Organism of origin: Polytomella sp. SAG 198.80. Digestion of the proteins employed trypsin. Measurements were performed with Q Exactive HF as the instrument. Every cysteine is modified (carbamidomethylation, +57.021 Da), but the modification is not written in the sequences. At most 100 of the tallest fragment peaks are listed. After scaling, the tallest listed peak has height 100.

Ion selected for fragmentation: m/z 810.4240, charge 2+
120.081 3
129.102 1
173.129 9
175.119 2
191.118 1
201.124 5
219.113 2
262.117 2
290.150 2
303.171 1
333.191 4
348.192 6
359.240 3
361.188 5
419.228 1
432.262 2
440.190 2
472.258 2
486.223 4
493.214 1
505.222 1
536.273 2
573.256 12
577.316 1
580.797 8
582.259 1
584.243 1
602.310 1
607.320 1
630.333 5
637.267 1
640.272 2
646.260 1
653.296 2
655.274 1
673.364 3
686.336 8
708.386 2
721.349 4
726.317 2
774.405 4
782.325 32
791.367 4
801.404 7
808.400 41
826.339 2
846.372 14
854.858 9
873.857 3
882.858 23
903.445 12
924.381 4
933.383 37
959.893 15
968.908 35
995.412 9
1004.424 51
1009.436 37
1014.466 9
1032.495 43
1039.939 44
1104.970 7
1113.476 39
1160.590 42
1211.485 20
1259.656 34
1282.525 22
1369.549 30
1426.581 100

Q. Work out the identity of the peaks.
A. y1 at 175.12 | y3 at 359.24 | y6 at 673.36 | y7 at 774.41 | y8 at 903.45 | y9 at 1032.50 | y10 at 1160.59 | y10^2 at 580.80 | y11 at 1259.66 | y11^2 at 630.33 | y13^2 at 708.39 | b3 at 262.12 | b4 at 361.19 | a4 at 333.19 | p-18^2 at 801.40 | Imm-F at 120.08

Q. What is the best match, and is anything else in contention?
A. GFGVVKEETAQDLAR [0.99]